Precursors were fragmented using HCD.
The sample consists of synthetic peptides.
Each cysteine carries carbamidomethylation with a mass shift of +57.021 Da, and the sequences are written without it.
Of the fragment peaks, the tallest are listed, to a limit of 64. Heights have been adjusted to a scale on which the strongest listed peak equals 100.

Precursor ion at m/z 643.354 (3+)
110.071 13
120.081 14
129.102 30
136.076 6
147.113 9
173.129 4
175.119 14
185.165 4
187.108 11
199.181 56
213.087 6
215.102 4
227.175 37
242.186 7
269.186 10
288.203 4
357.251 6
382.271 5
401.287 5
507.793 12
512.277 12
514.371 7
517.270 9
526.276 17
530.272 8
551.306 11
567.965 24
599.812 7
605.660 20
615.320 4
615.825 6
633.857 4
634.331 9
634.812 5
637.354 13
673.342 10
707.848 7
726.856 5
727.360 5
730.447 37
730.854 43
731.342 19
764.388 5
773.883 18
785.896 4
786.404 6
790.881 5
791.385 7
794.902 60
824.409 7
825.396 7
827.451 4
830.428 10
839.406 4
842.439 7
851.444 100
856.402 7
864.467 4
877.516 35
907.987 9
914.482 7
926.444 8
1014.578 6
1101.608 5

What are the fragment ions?
175.12 y(1) +R
288.20 y(2) +L
401.29 y(3) +L
514.37 y(4) +I
730.45 y(6) +SE
877.52 y(7) +F
1014.58 y(8) +H
507.79 y(8)++
1101.61 y(9) +S
551.31 y(9)++
615.83 y(10)++ +E
673.34 y(11)++ +D
730.85 y(12)++ +D
794.90 y(13)++ +K
530.27 y(13)+++
851.44 y(14)++ +I
567.97 y(14)+++
907.99 y(15)++ +I
605.66 y(15)+++
227.18 b(2) +II
827.45 b(7)
914.48 b(8) +S
526.28 b(9)++ +H
599.81 b(10)++ +F
707.85 b(12)++ +SE
764.39 b(13)++ +I
785.90 y(13)-H2O++
842.44 y(14)-H2O++
517.27 b(9)-H2O++
634.81 b(11)-NH3++
199.18 a(2)
637.35 p-H2O+++
242.19 internal IK
110.07 H immonium
120.08 F immonium
786.40 y(13)-H2O++ 13C

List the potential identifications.
IIIKDDESHFSEILLR (confident)